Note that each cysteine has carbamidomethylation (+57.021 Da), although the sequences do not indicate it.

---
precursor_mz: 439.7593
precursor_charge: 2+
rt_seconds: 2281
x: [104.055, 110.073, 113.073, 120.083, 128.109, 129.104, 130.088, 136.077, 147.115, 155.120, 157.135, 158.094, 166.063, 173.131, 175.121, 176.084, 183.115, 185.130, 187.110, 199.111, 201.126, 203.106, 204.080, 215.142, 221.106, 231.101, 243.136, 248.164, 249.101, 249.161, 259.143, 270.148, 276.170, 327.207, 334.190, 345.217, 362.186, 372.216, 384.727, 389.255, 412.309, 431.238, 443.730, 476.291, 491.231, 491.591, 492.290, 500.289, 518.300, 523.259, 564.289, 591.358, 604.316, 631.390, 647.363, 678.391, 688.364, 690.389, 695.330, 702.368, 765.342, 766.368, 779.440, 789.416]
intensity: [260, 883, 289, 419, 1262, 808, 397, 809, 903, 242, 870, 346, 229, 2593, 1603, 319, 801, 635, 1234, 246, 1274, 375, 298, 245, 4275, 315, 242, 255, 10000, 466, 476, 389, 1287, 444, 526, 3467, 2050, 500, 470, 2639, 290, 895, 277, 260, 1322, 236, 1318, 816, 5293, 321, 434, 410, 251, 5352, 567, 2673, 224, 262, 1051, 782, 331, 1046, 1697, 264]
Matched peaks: 345.217 -> y3, 678.391 -> y6, 173.131 -> a2, 779.440 -> y7, 492.290 -> y4, 201.126 -> b2, 147.115 -> y1, 431.238 -> internal SVFP, 129.104 -> y1-H2O, 183.115 -> b2-H2O, 327.207 -> y3-H2O, 120.083 -> imm(F), 591.358 -> y5, 130.088 -> y1-NH3, 270.148 -> b3-H2O, 248.164 -> y2
Possible sequences:
1. VTSVFPTK: 0.99
Formula: C41H67N9O12
Theoretical neutral mass: 877.4909 Da
Intensity explained: 26%
Backbone bonds with an ion: 7 of 7
Protein: PTS glucose transporter subunit IIA (RAK27_01580, A0AAW9JYC2)
Observed mass: 877.504 Da

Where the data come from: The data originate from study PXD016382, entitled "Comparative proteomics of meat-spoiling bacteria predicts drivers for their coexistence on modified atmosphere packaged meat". The protease used was trypsin. Instrument: Q Exactive HF-X (fragmentation by HCD).